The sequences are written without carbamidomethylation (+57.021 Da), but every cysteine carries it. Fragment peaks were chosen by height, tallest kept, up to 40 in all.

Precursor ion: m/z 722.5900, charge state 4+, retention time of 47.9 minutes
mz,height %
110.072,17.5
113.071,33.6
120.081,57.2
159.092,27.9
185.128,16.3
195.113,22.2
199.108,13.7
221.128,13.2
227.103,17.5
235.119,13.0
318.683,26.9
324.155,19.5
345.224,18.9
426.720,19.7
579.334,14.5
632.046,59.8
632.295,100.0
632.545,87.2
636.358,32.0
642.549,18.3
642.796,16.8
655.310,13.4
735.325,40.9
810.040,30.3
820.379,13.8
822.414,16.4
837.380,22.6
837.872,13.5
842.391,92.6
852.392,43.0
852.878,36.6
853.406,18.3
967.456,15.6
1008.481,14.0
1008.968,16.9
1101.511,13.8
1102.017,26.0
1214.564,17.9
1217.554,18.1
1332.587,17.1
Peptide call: (+43.01)-ATFPPEWAQLPHHDSYDSEGPHGLR
Conf.: 90%
Could also be: none close
Modified residues: carbamylation on the N-terminus; Molecular formula: C129H179N37O40; Theoretical neutral mass: 2886.3110 Da; Mass error: +6.9 ppm; Cleavages seen: 13 of 24; Protein's organism: Homo sapiens; Measured neutral mass: 2886.331 Da; Stretches of unproven order: A1-F3, P5-E6, A8-L10, P11-H12, S15-Y16, S18-E19, P21-H22, G23-R25
Fragment ions: 345.224: y(3) | 579.334: y(5) | 636.358: y(6) | 318.683: y(6)^2 | 426.720: y(8)^2 | 967.456: y(9) | 1217.554: y(11) | 1332.587: y(12) | 735.325: y(13)^2 | 852.392: y(15)^2 | 1008.481: y(18)^2 | 1101.511: y(19)^2 | 1214.564: y(21)^2 | 810.040: y(21)^3 | 842.391: y(22)^3 | 632.046: y(22)^4 | 195.113: int(PP) | 199.108: int(PE-CO) | 227.103: int(PE) | 235.119: int(PH) | 324.155: int(PPE) | 110.072: H immonium | 120.081: F immonium | 159.092: W immonium | 632.295: y(22)^4+i | 632.545: y(22)^4+2i | 1102.017: y(19)^2+i

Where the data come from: The sample analysed here came from Homo sapiens. Cleaved with trypsin. Peptide fragmentation: HCD.